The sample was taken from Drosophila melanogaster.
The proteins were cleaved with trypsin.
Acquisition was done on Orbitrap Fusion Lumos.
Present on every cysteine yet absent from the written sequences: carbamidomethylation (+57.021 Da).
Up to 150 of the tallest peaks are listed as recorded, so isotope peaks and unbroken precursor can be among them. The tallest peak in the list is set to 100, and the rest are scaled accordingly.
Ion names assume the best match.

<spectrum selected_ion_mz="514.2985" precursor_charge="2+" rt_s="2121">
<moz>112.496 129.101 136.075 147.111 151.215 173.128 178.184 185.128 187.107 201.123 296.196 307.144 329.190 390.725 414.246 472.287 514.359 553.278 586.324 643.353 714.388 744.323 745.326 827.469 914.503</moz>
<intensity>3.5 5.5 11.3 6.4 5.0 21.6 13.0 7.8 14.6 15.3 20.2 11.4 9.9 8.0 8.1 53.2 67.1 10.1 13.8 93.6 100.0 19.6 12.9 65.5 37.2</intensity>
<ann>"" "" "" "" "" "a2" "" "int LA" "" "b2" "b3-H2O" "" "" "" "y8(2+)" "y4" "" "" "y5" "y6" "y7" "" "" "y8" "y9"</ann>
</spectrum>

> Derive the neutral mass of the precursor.
Mass (neutral) 1026.582 Da, computed as (m/z − 1.00728) × 2.

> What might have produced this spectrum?
#1 LSLAGNPISR - 99%

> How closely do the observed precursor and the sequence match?
Computed m/z 514.2984, giving +0.2 ppm error.

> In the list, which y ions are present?
y4, y5, y6, y7, y8 and y9.

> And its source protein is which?
Gp150, isoform D (Gp150, Q8MLT4), residues 659 to 668 (other genes whose proteins hold it: 1).